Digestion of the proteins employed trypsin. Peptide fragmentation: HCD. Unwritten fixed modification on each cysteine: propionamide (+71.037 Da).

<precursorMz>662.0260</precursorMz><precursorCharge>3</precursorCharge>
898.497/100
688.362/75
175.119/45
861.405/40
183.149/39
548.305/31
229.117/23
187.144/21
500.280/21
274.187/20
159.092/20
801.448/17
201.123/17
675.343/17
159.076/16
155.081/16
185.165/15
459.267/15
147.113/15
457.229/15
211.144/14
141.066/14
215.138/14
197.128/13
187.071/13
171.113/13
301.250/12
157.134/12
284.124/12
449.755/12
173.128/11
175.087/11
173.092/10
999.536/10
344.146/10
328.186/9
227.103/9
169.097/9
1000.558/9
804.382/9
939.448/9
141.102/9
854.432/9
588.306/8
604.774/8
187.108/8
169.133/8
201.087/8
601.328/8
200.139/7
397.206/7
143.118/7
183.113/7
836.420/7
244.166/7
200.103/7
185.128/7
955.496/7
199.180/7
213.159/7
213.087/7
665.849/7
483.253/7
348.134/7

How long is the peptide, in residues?
19 amino acid residues.

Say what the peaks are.
y1 175.119, y2 274.187, y4 500.280, y5 601.328, y6 688.362, y7 801.448, y8 898.497, y8++ 449.755, y9 999.536, b2 229.117, b3 328.186, b4 457.229, y4-NH3 483.253, y10-NH3++ 548.305, b9-H2O 854.432, a2 201.123, internal AS-H2O 141.066, internal LG-CO 143.118, internal AS 159.076, internal LG 171.113, internal PI-CO 183.149, internal LT-CO 187.144, internal LT-H2O 197.128, internal PI 211.144, internal LT 215.138, internal PE 227.103, internal DVE 344.146

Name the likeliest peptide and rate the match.
IDVELGASSLTPISTPEVR (very strong)